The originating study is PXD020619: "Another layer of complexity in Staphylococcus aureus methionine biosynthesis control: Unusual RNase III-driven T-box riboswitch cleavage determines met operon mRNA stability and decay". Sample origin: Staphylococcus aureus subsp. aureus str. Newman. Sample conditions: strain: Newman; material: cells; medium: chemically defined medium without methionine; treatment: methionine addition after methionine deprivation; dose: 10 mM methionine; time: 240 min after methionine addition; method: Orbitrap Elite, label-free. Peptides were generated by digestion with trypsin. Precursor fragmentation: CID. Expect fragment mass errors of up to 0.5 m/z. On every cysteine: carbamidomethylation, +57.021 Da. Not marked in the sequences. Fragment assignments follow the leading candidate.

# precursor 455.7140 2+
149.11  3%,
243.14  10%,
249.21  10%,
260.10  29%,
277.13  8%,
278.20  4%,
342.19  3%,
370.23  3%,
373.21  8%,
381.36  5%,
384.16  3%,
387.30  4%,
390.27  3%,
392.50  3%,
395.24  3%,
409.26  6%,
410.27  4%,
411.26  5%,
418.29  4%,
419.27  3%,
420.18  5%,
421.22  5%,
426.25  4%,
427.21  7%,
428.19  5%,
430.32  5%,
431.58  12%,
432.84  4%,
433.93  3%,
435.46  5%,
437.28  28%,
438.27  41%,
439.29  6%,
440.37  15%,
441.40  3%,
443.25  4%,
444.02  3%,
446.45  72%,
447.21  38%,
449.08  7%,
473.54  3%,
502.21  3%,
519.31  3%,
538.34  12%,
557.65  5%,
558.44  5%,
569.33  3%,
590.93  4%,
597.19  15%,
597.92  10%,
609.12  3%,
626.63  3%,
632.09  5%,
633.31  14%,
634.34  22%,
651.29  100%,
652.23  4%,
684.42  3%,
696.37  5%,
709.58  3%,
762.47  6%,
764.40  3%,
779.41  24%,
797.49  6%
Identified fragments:
| m/z | ion |
|---|---|
| 278.20 | y2+ |
| 409.26 | y3+ |
| 538.34 | y4+ |
| 651.29 | y5+ |
| 779.41 | y6+ |
| 260.10 | b2+ |
| 373.21 | b3+ |
| 502.21 | b4+ |
| 633.31 | b5+ |
| 764.40 | b6+ |
| 634.34 | y5-NH3+ |
| 243.14 | b2-NH3+ |
| 446.45 | parent-H2O++ |
| 652.23 | y5+ isotope |
Sequence: MQLEMMK - 99%
Modified residues: none
Calculated mass: 909.4122 Da
Explained intensity: 47%
Cleavages seen: 6 of 6
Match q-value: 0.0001
Source protein: Allophanate hydrolase subunit 2 (NWMN_0686, A0A0H3KF20)